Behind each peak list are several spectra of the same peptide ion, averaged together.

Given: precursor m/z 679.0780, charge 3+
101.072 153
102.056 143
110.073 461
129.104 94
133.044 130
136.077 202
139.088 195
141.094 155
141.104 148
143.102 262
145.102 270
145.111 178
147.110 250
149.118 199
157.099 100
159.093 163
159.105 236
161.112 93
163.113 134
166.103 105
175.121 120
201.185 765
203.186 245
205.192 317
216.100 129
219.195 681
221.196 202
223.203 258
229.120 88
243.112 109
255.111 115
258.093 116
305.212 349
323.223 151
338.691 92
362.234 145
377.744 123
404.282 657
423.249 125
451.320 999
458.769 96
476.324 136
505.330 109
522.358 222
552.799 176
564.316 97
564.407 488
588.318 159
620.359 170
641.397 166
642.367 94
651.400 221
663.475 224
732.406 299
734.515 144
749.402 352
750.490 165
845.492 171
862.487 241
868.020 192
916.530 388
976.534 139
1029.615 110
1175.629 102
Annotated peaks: 451.320 [y1 +K(+304.21)], 564.407 [y2 +L], 663.475 [y3 +V], 734.515 [y4 +A], 404.282 [b1 +(+304.21)-V], 732.406 [b4 +APC(+57.02)], 845.492 [b5 +L], 916.530 [b6 +A], 1029.615 [b7 +L], 133.044 [imm C(cam)], 305.212 [whole tag]
Hits:
1) (+304.21)-VAPC(+57.02)LALGNTAVLK(+304.21) | 0.99
PTMs: an iTRAQ 8-plex tag on the N-terminus, carbamidomethylation on C4 and an iTRAQ 8-plex tag on K14
Monoisotopic mass: 2034.2121 Da
Cleavages seen: 9 of 13
Order not fixed by the main ion series: A2-C4, G8-T10

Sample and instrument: Taxon: Escherichia coli. Acquired with HCD fragmentation.